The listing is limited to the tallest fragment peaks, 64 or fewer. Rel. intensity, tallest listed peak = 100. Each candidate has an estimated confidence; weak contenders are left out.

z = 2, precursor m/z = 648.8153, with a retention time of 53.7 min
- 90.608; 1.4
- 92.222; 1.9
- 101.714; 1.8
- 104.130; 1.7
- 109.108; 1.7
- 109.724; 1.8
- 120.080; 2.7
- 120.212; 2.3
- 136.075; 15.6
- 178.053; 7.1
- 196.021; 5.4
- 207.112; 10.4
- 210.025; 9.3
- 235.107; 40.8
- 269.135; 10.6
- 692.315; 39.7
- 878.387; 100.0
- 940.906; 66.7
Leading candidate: YAIAWMNNWK
Posterior probability: 0.85
Modifications: none
Elemental formula: C62H85N15O14S
Monoisotopic mass: 1295.6121 Da
Error: +3.0 ppm
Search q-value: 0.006
Organism: Clavibacter nebraskensis
Observed mass: 1295.616 Da
Residues the ladder does not order: Y1-A2, I3-A4, M6-K10
Interpreted peaks:
- y5, 692.315
- y6 +W, 878.387
- b2 +YA, 235.107
- a2, 207.112
- imm. Y, 136.075

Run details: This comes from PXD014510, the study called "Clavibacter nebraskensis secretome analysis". The sample material stems from Clavibacter nebraskensis NCPPB 2581. Conditions of this sample: material: bacterial secretome; strain: DOAB232 (weakly aggressive); medium: tomato xylem sap (non-host). Proteins were proteolysed with trypsin. For these measurements the instrument was Q Exactive.